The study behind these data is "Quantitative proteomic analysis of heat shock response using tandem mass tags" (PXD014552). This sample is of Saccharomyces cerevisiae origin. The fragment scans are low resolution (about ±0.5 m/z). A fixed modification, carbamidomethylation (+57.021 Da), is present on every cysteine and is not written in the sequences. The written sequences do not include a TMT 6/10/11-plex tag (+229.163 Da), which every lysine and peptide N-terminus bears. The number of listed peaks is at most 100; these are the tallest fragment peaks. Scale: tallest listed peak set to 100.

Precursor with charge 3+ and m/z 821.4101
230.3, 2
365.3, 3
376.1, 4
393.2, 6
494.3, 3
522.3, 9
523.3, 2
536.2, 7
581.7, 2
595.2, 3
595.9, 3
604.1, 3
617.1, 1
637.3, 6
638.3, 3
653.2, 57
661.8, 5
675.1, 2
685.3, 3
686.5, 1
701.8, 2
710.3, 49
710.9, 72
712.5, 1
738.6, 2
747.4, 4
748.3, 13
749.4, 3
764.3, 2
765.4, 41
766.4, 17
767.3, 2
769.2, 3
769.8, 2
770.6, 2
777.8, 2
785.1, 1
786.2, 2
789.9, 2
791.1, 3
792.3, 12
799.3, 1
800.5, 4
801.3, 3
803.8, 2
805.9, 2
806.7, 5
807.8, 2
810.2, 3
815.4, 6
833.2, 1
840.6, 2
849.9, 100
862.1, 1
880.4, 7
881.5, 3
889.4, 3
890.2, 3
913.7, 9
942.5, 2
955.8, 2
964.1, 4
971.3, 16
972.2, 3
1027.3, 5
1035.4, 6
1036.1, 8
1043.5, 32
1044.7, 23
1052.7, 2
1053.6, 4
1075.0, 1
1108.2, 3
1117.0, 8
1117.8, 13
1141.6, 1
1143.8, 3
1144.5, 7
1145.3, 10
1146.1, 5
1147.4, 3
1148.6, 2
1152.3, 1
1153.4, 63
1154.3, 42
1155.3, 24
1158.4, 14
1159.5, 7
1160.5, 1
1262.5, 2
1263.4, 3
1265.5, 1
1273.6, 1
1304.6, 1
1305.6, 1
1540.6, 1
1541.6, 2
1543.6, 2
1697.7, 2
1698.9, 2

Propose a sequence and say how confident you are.
YEYFKDDYDQTCK
How sure: 99%

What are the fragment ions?
365.3 = a1; 376.1 = y1; 393.2 = b1; 494.3 = a2; 522.3 = b2 or y6 2+; 536.2 = y2; 595.2 = b5 2+; 653.2 = b6 2+; 685.3 = b3; 710.3 = b7 2+; 747.4 = y4-H2O; 748.3 = y4-NH3; 749.4 = y4-NH3 isotope; 765.4 = y4; 766.4 = y4 isotope; 792.3 = b8 2+; 880.4 = y5; 881.5 = y5 isotope; 889.4 = y10 2+; 913.7 = b10 2+; 964.1 = b11 2+; 971.3 = y11 2+; 1043.5 = y6; 1158.4 = y7; 1159.5 = y7 isotope; 1697.7 = b9; 1698.9 = b9 isotope